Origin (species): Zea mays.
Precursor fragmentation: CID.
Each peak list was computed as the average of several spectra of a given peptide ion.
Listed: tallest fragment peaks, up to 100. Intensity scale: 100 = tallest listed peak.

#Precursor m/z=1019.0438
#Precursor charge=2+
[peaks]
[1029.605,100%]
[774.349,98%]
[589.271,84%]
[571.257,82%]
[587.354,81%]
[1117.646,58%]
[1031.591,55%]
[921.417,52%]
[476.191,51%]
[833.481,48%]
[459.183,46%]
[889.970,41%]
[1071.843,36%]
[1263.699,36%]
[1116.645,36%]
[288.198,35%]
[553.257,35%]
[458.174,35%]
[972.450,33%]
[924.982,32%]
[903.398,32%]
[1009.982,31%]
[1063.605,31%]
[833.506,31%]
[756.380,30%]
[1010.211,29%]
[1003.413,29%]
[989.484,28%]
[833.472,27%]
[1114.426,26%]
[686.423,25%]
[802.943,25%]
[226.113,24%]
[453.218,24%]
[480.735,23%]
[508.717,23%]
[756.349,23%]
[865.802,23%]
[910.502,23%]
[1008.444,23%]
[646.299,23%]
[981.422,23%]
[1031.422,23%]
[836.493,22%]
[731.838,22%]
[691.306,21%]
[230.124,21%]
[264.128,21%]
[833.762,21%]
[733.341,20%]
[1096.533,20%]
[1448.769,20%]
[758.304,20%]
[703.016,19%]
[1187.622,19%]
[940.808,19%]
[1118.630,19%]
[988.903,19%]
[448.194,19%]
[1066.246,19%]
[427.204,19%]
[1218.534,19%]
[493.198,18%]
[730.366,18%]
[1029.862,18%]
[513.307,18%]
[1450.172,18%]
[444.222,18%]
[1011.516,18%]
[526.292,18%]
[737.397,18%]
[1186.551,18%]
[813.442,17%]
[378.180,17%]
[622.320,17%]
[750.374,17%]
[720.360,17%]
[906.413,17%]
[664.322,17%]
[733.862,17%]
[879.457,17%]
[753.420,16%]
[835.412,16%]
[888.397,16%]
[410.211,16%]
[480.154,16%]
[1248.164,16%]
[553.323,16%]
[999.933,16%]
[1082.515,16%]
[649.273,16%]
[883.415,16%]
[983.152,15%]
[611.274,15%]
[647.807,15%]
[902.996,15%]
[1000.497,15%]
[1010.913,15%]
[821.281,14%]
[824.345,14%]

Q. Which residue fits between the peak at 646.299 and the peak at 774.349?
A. The distance between the peaks is 128.050, which fits the residue mass of glutamine (Q), 128.059.

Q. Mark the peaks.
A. 288.198 is y2+ | 587.354 is y4+ | 686.423 is y5+ | 833.481 is y6+ | 1029.605 is y8+ | 1116.645 is y9+ | 1263.699 is y10+ | 1448.769 is y12+ | 924.982 is y16++ | 476.191 is b5+ | 589.271 is b6+ | 646.299 is b7+ | 774.349 is b8+ | 921.417 is b9+ | 1008.444 is b10+ | 458.174 is b5-H2O+ | 571.257 is b6-H2O+ | 756.349 is b8-H2O+ | 903.398 is b9-H2O+ | 1186.551 is b12-H2O+ | 448.194 is a5+

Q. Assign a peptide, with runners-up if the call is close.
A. STASELGQFSPVFVWLLR
Certainty: firm

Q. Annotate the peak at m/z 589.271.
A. Identity of m/z 589.271: b6+ - the first 6 residues (STASEL), charge 1+.